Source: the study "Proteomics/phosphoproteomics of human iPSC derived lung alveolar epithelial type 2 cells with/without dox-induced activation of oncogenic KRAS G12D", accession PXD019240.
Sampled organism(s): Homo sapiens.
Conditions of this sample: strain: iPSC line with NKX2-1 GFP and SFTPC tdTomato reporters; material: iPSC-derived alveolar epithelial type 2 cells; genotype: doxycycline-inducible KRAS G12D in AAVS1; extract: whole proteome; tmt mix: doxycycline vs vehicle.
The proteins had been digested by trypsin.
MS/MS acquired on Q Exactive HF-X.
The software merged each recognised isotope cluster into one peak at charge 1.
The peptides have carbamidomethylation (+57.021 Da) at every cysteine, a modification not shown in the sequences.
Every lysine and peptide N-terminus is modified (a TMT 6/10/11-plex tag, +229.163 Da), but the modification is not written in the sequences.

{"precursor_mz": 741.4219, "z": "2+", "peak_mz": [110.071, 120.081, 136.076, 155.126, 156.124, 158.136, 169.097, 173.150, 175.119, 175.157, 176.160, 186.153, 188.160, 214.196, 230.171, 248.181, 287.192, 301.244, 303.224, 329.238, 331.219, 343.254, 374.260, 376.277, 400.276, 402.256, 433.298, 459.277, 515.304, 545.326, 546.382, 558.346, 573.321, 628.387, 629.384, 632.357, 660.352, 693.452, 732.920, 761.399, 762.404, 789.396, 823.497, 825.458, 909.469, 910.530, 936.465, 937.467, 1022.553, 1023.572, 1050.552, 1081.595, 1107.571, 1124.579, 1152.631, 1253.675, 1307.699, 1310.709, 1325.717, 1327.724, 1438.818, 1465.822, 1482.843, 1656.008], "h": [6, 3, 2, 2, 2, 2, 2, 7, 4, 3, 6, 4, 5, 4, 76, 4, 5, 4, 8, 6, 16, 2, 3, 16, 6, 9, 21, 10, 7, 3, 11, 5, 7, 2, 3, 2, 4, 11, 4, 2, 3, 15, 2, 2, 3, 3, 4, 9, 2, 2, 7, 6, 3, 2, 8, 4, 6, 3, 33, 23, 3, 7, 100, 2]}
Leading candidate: TAGNSEFLGK
Posterior probability: 99%
Molecular formula: C60[13C]8H110N14[15N]2O20; Calculated monoisotopic mass: 1480.8291 Da; Explained intensity: 41%; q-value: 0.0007; Protein's organism: Homo sapiens; Measured neutral mass: 1480.829 Da; Residues the ladder does not order: none
Assignments:
- 120.081: immonium F
- 230.171: whole tag
- 303.224: a1
- 331.219: b1
- 374.260: a2
- 376.277: y1
- 402.256: b2
- 433.298: y2
- 459.277: b3
- 545.326: a4
- 546.382: y3
- 573.321: b4
- 632.357: a5
- 660.352: b5
- 693.452: y4
- 761.399: a6
- 789.396: b6
- 936.465: b7
- 1023.572: y7